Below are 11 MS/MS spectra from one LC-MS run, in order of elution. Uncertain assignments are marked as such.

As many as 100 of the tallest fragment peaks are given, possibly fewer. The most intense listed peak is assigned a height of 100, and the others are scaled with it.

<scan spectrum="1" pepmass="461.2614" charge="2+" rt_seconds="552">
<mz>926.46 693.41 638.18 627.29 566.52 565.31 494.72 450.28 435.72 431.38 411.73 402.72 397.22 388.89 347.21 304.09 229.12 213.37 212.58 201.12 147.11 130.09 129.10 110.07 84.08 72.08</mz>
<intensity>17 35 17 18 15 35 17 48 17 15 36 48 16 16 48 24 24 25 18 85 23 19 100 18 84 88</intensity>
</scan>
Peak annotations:
129.10,y1-H2O
72.08,immonium V
201.12,a2
84.08,immonium K-NH3
450.28,y3
347.21,y5 2+
402.72,y6-H2O 2+
411.73,y6 2+
565.31,y4
693.41,y5
229.12,b2
147.11,y1
130.09,y1-NH3
Leading candidate: VEKDFRK (0.95)
Error: +0.3 ppm
Intensity explained: 74%
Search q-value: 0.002
Neutral mass: 920.508 Da
Order not fixed by the main ion series: F5-R6

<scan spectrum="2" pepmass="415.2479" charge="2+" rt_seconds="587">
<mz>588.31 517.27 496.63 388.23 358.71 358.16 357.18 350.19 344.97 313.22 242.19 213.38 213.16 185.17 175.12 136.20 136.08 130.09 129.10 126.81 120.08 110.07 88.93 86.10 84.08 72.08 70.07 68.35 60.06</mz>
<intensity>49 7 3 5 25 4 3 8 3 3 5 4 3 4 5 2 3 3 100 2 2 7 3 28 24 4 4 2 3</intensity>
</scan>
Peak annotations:
588.31,y5
86.10,immonium L/I
358.71,y6 2+
84.08,immonium K-NH3
350.19,y6-NH3 2+
517.27,y4
242.19,b2
175.12,y1
388.23,y3
72.08,immonium V
313.22,b3
Leading candidate: LKAENVR (0.85)
Error: -0.6 ppm
Intensity explained: 51%
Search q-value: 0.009
Neutral mass: 828.481 Da
Order not fixed by the main ion series: N5-V6

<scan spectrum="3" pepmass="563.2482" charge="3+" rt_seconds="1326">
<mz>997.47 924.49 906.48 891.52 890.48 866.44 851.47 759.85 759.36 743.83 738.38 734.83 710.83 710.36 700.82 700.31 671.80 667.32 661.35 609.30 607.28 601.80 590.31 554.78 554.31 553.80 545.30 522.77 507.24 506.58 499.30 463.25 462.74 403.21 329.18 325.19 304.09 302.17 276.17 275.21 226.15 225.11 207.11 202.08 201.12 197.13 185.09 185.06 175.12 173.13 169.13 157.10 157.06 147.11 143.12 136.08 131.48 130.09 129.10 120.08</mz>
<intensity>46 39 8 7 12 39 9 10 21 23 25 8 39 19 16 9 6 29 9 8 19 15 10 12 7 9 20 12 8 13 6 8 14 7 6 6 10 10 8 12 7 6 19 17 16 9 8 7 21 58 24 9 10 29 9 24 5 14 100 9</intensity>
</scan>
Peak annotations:
129.10,y1-H2O
147.11,y1
136.08,immonium Y
743.83,y13 2+
710.36,y5-NH3
607.28,y10 2+
202.08,b2
130.09,y1-NH3
700.31,y12 2+
120.08,immonium F
734.83,y13-H2O 2+
185.06,b2-NH3
671.80,y11 2+
Leading candidate: SNSGEGGEDQNRFYK (0.90)
Error: -0.4 ppm
Intensity explained: 28%
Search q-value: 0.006
Neutral mass: 1686.723 Da
Order not fixed by the main ion series: S1-N2, G6-Y14

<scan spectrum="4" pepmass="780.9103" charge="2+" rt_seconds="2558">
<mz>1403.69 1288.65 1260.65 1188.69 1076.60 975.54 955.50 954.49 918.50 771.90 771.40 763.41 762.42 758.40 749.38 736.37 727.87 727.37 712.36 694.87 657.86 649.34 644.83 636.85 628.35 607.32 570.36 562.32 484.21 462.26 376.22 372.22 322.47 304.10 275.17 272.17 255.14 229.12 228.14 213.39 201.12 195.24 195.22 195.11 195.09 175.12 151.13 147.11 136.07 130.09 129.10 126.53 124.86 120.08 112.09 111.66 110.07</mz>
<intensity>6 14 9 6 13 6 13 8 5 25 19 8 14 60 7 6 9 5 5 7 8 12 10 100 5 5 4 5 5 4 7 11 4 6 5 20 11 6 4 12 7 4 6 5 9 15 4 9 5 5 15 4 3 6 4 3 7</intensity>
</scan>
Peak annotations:
771.90,prec-H2O 2+
129.10,y1-H2O
762.42,y8
1076.60,y11
649.34,y7
147.11,y1
657.86,y13-H2O 2+
201.12,a2
376.22,y4
975.54,y10
229.12,b2
275.17,y3
130.09,y1-NH3
562.32,y6
Leading candidate: VEQQTNVLSSVTGAK (0.90)
Error: -6.1 ppm
Intensity explained: 23%
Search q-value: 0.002
Neutral mass: 1559.806 Da
Order not fixed by the main ion series: V1-E2, N6-V7, S10-V11, G13-A14

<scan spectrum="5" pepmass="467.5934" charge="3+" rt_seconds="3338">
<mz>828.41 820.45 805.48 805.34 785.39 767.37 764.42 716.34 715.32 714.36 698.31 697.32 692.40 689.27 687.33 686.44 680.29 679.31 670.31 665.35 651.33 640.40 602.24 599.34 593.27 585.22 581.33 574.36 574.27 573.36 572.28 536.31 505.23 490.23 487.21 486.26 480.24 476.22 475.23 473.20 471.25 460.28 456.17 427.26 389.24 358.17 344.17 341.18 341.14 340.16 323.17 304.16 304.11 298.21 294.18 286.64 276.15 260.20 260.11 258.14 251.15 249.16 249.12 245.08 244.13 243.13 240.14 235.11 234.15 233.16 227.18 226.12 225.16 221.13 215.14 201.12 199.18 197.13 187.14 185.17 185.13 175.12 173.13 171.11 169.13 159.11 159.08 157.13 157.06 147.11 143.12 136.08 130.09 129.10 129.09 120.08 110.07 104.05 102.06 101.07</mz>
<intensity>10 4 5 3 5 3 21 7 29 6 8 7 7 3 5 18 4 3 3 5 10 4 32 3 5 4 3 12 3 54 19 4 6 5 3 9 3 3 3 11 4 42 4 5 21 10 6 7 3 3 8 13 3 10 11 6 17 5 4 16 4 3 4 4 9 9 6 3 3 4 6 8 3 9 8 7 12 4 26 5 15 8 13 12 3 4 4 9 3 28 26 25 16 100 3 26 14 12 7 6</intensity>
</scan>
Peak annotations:
129.10,y1-H2O
573.36,y5
460.28,y4
602.24,b5
715.32,b6
147.11,y1
389.24,y3
686.44,y6
276.15,y2
130.09,y1-NH3
258.14,y2-H2O
473.20,b4
828.41,b7
358.17,b3
298.21,internal ILA
486.26,internal KDEI
698.31,b6-NH3
697.32,b6-H2O
102.06,immonium E
687.33,a6
427.26,internal LALE
471.25,b8 2+
585.22,b5-NH3
456.17,b4-NH3
487.21,internal NKDE
340.16,b3-H2O
341.14,b3-NH3
Leading candidate: DNKDEIILALEK (0.95)
Error: +1.8 ppm
Intensity explained: 47%
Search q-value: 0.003
Neutral mass: 1399.758 Da
Order not fixed by the main ion series: D1-K3

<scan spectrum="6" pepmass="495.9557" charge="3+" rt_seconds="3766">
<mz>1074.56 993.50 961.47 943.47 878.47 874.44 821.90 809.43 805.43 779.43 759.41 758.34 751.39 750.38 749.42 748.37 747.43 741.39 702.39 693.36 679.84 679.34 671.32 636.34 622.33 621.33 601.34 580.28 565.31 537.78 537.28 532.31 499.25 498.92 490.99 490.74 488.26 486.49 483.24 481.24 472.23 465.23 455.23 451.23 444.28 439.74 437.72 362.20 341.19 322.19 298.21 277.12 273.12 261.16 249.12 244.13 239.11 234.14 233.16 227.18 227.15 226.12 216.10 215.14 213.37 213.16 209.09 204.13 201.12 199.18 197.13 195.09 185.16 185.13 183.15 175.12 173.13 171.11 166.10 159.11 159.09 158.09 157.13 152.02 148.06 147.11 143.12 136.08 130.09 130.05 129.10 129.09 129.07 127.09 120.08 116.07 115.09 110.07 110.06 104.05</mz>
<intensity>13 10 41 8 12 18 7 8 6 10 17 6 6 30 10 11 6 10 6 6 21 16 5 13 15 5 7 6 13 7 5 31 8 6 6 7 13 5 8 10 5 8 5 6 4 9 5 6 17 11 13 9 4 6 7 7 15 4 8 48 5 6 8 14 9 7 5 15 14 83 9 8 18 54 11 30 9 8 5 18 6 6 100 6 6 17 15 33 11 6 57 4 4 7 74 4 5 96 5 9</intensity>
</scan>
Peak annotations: no assignments
Leading candidate: unassigned
Neutral mass: 1484.845 Da
Seems to contain ions of: ALSVKEFLVDKGIEEFR, charge 4, m/z 495.78; its peaks: y1 175.12, b2 185.13, y2 322.19, y3 451.23, y5 693.36, y6 750.38, y7 878.47, y8 993.50

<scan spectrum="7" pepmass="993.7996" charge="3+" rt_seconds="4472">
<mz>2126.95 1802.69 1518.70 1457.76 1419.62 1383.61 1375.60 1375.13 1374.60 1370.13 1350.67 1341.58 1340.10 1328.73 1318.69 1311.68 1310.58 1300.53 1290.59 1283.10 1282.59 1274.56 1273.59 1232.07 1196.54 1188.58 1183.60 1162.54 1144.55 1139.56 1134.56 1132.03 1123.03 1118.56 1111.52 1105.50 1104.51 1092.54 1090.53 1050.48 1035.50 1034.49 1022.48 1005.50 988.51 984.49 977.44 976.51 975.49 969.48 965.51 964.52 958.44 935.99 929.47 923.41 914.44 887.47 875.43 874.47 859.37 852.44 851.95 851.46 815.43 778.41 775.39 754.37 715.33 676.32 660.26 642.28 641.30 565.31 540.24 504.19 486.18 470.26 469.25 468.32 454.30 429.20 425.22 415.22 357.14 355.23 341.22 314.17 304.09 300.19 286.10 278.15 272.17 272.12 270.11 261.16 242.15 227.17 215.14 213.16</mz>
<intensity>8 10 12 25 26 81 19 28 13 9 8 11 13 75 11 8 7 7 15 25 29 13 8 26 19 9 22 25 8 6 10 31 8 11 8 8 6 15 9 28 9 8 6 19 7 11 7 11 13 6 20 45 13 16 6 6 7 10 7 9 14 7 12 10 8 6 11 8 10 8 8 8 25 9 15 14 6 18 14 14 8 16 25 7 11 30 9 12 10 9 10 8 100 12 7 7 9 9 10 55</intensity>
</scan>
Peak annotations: no assignments
Leading candidate: no peptide assigned
Neutral mass: 2978.377 Da

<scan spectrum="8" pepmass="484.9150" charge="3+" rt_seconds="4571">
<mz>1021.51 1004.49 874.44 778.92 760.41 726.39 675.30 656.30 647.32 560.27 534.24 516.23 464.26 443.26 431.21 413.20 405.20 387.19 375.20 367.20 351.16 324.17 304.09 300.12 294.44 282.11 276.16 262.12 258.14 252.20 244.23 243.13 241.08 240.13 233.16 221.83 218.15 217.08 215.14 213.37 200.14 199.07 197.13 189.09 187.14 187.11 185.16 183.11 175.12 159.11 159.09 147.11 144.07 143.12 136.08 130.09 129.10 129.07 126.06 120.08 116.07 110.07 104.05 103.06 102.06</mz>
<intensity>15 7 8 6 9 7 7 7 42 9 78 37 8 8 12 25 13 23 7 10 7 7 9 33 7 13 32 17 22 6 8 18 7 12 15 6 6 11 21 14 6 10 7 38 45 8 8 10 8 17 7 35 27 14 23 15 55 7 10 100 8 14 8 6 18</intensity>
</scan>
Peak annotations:
120.08,immonium F
534.24,y4
129.10,y1-H2O
187.14,internal TI-CO
647.32,y5
189.09,a2
516.23,y4-H2O
147.11,y1
300.12,b3-H2O
276.16,y2
413.20,b4-H2O
387.19,y3-H2O
258.14,y2-H2O
215.14,internal TI
243.13,internal IE
102.06,immonium E
262.12,internal FN
130.09,y1-NH3
1021.51,y8
405.20,y3
431.21,b4
217.08,b2
199.07,b2-H2O
560.27,b5-H2O
760.41,y6
874.44,y7
324.17,y5 2+
675.30,b6-NH3
375.20,internal IFN
1004.49,y8-NH3
197.13,internal TI-H2O
Leading candidate: DTTIFNLIEEEK isolated at M+1 (0.90)
Intensity explained: 70%
Neutral mass: 1451.723 Da (M+1 peak)
Order not fixed by the main ion series: D1-T2, T3-I4

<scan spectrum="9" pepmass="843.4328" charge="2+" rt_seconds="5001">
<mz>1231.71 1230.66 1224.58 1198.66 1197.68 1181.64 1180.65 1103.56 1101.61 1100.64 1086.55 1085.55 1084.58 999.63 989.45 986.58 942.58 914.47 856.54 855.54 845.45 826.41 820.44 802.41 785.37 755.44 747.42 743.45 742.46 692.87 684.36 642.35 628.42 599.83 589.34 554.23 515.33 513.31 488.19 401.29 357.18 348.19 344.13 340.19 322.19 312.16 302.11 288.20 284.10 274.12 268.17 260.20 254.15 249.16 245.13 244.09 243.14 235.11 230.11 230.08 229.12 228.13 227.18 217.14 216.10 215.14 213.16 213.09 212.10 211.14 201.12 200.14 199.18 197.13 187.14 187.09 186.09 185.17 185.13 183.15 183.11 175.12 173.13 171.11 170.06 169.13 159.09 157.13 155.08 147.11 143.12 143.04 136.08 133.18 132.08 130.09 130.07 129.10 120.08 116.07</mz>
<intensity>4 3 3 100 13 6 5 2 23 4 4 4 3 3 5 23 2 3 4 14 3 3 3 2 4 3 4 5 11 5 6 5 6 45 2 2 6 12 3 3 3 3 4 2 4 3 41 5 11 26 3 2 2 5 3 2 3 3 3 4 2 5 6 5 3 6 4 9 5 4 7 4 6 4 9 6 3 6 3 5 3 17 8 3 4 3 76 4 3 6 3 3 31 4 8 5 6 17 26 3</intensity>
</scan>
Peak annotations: no assignments
Leading candidate: unassigned
Neutral mass: 1684.851 Da

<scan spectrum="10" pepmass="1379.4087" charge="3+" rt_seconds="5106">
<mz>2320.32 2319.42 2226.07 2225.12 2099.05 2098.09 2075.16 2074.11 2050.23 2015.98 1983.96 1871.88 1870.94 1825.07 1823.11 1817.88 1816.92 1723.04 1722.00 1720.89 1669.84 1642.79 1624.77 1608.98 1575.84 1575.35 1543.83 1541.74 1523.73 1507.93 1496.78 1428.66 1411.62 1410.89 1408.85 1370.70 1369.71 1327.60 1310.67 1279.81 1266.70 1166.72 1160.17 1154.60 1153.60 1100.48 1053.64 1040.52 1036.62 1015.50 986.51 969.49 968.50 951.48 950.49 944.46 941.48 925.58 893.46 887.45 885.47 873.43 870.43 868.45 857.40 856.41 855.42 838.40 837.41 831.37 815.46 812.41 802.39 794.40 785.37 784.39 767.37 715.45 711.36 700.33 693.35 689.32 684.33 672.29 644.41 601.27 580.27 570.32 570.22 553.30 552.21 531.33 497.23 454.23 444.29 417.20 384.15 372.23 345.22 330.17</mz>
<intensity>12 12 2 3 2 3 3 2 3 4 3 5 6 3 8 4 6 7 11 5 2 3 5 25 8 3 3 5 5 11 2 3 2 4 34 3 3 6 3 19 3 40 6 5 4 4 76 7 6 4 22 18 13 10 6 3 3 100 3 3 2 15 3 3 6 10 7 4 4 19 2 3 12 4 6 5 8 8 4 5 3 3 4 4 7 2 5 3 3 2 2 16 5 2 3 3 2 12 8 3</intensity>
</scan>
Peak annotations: no assignments
Leading candidate: unassigned
Neutral mass: 4135.204 Da

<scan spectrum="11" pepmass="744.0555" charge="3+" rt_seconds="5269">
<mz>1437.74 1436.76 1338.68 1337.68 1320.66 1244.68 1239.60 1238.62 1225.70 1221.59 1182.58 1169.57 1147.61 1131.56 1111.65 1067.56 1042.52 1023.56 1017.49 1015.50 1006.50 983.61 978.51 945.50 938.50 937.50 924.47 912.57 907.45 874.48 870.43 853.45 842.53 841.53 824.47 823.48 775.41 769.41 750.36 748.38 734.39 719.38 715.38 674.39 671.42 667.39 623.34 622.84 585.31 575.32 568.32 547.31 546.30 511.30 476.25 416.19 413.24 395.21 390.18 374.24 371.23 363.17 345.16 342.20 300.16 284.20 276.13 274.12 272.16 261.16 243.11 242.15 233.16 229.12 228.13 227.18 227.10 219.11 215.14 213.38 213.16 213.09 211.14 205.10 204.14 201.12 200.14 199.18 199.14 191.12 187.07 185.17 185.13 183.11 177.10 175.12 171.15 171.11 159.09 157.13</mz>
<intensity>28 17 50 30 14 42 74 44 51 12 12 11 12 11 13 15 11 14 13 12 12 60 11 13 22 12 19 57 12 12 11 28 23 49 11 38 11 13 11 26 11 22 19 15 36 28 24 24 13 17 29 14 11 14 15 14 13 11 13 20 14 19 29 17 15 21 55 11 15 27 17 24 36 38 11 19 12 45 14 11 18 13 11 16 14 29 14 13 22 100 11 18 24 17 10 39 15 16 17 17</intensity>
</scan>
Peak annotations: no assignments
Leading candidate: unknown
Neutral mass: 2229.145 Da

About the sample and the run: The sample was obtained from Maribacter sp. MAR_2009_72. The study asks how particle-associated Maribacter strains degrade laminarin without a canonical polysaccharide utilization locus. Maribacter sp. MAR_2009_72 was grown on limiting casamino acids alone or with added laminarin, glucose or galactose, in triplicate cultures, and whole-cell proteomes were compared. The enzyme used for digestion was trypsin. Precursors were fragmented using HCD; instrument: Q Exactive HF.